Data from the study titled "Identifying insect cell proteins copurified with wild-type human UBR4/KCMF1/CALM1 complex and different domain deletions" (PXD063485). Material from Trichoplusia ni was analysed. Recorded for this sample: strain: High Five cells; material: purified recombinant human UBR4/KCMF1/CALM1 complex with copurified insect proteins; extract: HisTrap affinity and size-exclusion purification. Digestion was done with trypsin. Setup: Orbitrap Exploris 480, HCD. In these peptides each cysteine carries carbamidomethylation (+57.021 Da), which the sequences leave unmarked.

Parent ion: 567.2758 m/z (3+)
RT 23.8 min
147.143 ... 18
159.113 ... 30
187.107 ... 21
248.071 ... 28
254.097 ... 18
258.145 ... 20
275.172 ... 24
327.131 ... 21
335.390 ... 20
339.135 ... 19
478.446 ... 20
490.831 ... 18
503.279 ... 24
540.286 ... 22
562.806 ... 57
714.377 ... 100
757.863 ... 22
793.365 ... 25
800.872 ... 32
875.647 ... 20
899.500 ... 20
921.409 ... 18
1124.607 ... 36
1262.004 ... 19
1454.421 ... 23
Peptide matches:
1. VSCDNPQGKPNDIQK	99%
Chemical formula: C69H114N22O26S
From protein: Nuclear pore complex protein Nup153 (LOC113506133, A0A7E5WWJ2)
Position in protein: 456-470
Taxon: Trichoplusia ni
Order not fixed by the main ion series: C3-N5, P6-Q7, G8-K9, P10-N11, D12-I13, Q14-K15
Ions assigned:
m/z 159.113: a2
m/z 187.107: b2
m/z 248.071: internal-SC
m/z 258.145: y2-NH3
m/z 275.172: y2
m/z 327.131: internal-DNP
m/z 503.279: y4
m/z 562.806: y10^2
m/z 714.377: y6
m/z 800.872: y14^2
m/z 899.500: y8
m/z 1124.607: y10